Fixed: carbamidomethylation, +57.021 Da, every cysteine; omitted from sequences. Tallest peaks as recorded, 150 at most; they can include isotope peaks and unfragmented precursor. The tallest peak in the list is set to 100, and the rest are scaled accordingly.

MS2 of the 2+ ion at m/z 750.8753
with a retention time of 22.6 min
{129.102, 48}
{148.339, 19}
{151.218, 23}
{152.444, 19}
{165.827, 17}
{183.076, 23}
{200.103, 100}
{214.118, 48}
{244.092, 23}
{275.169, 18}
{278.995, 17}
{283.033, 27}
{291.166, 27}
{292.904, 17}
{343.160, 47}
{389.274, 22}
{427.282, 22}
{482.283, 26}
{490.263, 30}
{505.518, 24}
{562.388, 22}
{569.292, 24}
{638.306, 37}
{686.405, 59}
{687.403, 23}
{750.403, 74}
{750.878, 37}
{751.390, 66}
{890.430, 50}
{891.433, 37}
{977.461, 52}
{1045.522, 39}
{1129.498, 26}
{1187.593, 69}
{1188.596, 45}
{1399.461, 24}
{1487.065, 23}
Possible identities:
#1 AQNPLSGQSQAQSGK, 90%
Chemical formula: C60H101N21O24 | Monoisotopic mass: 1499.7328 Da | Precursor mass error: +2.1 ppm | Share of listed intensity explained: 37% | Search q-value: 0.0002 | Order taken from the database: A1-Q2, P4-L5, G7-Q10, A11-Q12, S13-K15
Peak labels: y1-H2O = 129.10, b2-NH3 = 183.08, b2 = 200.10, y3 = 291.17, y5 = 490.26, y9 = 890.43, y9 iso1 = 891.43, y10 = 977.46, y12 = 1187.59, y12 iso1 = 1188.60

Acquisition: Source species: Sparus aurata. The sample: material: liver; trial: overcrowding; time: 54 days. Proteins were digested with trypsin. Source instrument: Q Exactive.